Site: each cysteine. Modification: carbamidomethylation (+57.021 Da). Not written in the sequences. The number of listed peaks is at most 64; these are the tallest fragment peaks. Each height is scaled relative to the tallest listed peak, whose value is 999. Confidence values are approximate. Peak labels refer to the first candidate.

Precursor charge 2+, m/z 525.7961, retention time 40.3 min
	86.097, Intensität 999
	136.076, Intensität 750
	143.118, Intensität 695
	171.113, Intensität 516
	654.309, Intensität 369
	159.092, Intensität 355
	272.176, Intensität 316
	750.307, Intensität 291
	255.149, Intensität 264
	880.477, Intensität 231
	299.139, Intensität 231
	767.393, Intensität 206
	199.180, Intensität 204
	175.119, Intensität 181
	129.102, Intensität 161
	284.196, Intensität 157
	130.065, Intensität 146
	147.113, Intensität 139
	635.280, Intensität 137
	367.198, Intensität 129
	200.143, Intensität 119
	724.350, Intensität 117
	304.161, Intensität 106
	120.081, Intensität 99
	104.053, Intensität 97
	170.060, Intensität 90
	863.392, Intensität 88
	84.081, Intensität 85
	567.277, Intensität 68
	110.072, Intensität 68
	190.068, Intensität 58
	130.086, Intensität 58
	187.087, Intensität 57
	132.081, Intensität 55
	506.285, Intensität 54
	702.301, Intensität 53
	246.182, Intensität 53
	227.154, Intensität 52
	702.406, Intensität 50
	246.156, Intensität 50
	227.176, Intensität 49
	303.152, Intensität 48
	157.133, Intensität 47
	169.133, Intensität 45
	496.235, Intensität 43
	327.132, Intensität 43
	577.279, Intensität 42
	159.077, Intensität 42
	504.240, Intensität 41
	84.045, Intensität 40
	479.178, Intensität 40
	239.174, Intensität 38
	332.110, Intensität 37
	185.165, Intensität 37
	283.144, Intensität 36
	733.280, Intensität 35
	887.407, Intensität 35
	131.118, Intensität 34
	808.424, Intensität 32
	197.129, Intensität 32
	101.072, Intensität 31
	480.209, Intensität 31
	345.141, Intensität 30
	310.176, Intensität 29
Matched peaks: 84.045: immonium E-H2O | 84.081: immonium K-NH3 | 86.097: immonium L/I | 129.102: y1-H2O | 130.086: y1-NH3 | 136.076: immonium Y | 143.118: a2 | 147.113: y1 | 159.077: internal SA | 171.113: b2 | 199.180: internal LI-CO | 227.176: internal LI | 284.196: b3 | 310.176: y2 | 345.141: internal SAEG | 367.198: y3 | 496.235: y4 | 567.277: y5 | 654.309: y6 | 767.393: y7 | 880.477: y8
Call: AVLISAEGYK, probability 99%
PTMs: none
Chemical formula: C48H79N11O15
Theoretical neutral mass: 1049.5757 Da
Share of listed intensity explained: 56%
Protein match: Penicillin-binding protein 1A (MXAN_5911, Q1CZX5)
Protein positions: 144-153

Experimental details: The sample analysed here came from Myxococcus xanthus DK 1622. Sample conditions: strain: DK1622 derivative. Digestion protease: trypsin. Spectra from Q Exactive.